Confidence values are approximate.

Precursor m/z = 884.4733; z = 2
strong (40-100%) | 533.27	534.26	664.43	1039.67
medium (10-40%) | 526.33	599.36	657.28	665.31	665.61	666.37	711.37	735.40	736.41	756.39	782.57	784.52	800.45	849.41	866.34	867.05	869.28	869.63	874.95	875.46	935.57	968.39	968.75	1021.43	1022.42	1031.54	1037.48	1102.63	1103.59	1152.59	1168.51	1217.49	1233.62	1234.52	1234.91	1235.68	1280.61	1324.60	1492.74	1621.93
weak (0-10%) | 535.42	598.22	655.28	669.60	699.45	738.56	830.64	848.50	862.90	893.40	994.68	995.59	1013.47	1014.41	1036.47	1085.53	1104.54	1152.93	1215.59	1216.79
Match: TVSAEQLAVLTEHLEK, almost certain, 99%
Modifications: none | Precursor mass error: -5.3 ppm | From protein: Transketolase-like pyrimidine-binding domain-containing protein (AB1Y20_007829, A0AB34ISY3) | Position in protein: 442-457 | Organism: Prymnesium parvum | Neutral mass: 1766.932 Da
Labelled peaks: 526.33: y_4, 598.22: b_6-H2O, 599.36: b_6-NH3, 655.28: y_5, 711.37: b_7-H2O, 756.39: y_6, 784.52: y_14^2+, 800.45: b_8, 869.63: y_7, 875.46: precursor-H2O^2+, 968.39: y_8, 994.68: b_10-H2O, 1039.67: y_9, 1152.59: y_10, 1280.61: y_11, 1492.74: b_14, 1621.93: b_15

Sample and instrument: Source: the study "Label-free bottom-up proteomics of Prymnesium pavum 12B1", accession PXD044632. The sample is from Prymnesium parvum. The protein sample was treated with trypsin for digestion. Measured on Orbitrap Fusion (CID). Fragments were measured at unit resolution, so match them within 0.5 m/z.